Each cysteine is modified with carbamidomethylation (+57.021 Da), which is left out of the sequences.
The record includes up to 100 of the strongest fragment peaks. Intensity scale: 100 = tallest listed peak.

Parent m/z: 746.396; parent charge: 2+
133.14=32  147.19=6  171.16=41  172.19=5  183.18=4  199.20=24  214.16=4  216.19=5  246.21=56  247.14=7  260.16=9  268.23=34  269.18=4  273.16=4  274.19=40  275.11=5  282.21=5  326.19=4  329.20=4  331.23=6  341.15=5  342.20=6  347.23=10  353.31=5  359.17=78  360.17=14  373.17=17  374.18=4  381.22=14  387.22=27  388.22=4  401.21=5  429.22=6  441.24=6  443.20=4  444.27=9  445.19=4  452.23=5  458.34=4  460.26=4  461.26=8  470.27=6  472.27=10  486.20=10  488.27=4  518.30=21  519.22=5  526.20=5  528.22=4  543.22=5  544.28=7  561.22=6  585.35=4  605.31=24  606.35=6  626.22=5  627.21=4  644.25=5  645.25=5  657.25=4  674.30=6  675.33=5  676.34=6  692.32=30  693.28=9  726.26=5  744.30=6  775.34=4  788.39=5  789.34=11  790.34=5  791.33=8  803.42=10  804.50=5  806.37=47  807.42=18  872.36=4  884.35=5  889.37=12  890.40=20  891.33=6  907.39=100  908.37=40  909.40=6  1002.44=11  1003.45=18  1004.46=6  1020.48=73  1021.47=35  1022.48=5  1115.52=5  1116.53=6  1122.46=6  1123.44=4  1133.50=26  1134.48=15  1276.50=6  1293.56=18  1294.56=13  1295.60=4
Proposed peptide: VVCLLTNSSGNTVK
Certainty: 99%
Mods: only the fixed ones
Chemical formula: C62H110N18O22S
Calculated monoisotopic mass: 1490.7763 Da
Explained intensity: 67%
Backbone bonds with an ion: 12 of 13
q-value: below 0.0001
Annotation: 147.19 = y1 +K, 246.21 = y2 +V, 347.23 = y3 +T, 461.26 = y4 +N, 518.30 = y5 +G, 605.31 = y6 +S, 692.32 = y7 +S, 806.37 = y8 +N, 907.39 = y9 +T, 1020.48 = y10 +L, 1133.50 = y11 +L, 1293.56 = y12 +C, 199.20 = b2 +VV, 359.17 = b3 +C, 472.27 = b4 +L, 585.35 = b5 +L, 329.20 = y3-H2O, 443.20 = y4-H2O, 674.30 = y7-H2O, 788.39 = y8-H2O, 789.34 = y8-NH3, 889.37 = y9-H2O, 890.40 = y9-NH3, 1002.44 = y10-H2O, 1003.45 = y10-NH3, 1115.52 = y11-H2O, 1116.53 = y11-NH3, 341.15 = b3-H2O, 171.16 = a2, 331.23 = a3, 444.27 = a4, 360.17 = b3 iso1, 519.22 = y5 iso1, 606.35 = y6 iso1, 693.28 = y7 iso1, 790.34 = y8-NH3 iso1, 807.42 = y8 iso1, 891.33 = y9-NH3 iso1, 908.37 = y9 iso1, 1004.46 = y10-NH3 iso1, 1021.47 = y10 iso1, 1134.48 = y11 iso1, 1294.56 = y12 iso1

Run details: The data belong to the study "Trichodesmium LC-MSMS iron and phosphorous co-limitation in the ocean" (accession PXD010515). The sample under study is from Trichodesmium erythraeum IMS101. Sample conditions: strain: IMS101. Protease for the digest: trypsin. The instrument in this experiment was Orbitrap Fusion. Fragment tolerance: 0.5 m/z.